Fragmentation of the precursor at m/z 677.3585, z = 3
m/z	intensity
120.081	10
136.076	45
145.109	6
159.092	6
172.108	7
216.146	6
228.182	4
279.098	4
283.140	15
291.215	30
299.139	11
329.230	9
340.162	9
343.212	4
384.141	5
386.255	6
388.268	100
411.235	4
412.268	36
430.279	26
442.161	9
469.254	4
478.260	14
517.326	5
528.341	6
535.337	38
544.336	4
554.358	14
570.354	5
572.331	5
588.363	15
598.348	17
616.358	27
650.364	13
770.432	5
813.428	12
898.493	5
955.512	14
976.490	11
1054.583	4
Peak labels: imm(F) at 120.081, imm(Y) at 136.076, tag ion at 145.109, imm(W) at 159.092, b1 at 216.146, int. YD at 279.098, int. PGQ at 283.140, y1 at 291.215, b2 at 329.230, int. PGQG at 340.162, y2 at 388.268, b3-H2O at 412.268, b3 at 430.279, int. YYD at 442.161, y3-H2O at 517.326, y3 at 535.337, a4 at 588.363, b4-H2O at 598.348, b4 at 616.358, y4 at 650.364, b6 at 770.432, y5 at 813.428, b7 at 898.493, b8 at 955.512, y6 at 976.490, b9 at 1054.583
Candidate peptides:
* (itraq4)-ALTWPGQGVYYDFPK(itraq4)	99%
Modifications: an iTRAQ 4-plex tag on the N-terminus and an iTRAQ 4-plex tag on K15
Chemical formula: C93[13C]6H140N20[15N]2O24
Theoretical neutral mass: 2029.0553 Da
Order not shown by the fragments: P5-G6

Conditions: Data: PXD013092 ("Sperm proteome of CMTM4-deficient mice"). Sample species: Mus musculus. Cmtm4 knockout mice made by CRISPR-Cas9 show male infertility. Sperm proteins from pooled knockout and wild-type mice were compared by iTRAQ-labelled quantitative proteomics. Sample conditions: material: sperm; itraq mix: Cmtm4 knockout and wild type. The proteins underwent trypsin digestion. For these measurements the instrument was Q Exactive.